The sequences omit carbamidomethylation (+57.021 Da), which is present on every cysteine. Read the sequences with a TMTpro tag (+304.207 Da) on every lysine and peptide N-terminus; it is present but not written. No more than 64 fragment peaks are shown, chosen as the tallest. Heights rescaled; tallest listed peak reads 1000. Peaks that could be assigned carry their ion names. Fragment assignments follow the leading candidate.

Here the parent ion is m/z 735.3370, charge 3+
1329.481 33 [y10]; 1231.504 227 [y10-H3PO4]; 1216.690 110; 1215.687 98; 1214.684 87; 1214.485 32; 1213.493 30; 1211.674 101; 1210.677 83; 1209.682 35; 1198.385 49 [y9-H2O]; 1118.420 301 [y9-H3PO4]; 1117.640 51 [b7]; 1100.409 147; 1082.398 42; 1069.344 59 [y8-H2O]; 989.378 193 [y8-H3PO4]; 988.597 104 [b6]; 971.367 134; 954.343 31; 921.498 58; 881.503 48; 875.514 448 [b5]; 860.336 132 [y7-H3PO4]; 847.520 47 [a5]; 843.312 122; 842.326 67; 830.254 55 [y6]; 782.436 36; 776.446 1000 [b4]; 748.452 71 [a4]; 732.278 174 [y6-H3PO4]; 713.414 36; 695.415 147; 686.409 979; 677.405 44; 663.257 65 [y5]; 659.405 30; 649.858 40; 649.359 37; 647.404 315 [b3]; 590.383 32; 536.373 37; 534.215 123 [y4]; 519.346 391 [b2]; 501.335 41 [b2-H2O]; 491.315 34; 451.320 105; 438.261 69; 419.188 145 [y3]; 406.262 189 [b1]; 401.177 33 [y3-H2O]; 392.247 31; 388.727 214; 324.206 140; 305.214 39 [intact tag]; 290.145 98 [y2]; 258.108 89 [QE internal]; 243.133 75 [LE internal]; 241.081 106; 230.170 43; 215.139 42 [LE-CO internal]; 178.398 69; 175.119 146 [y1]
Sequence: TIQEVLEEQS(+79.97)EDEDR
Confidence in the match: very strong, 99%
Elemental formula: C81[13C]7H144N21[15N]2O40P; Explained intensity: 58%; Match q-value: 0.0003; Protein match: DNA ligase 1 (LIG1, P18858); Residues: 132-146; Species: Homo sapiens; Measured neutral mass: 2202.989 Da; Order not shown by the fragments: E8-Q9

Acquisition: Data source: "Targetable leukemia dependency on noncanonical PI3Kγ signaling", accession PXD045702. This sample is of Homo sapiens origin. Experimental condition: extract: phosphopeptide enrichment (Fe-NTA). The sample was digested using trypsin. Spectra were acquired by HCD fragmentation; the instrument was Orbitrap Fusion Lumos.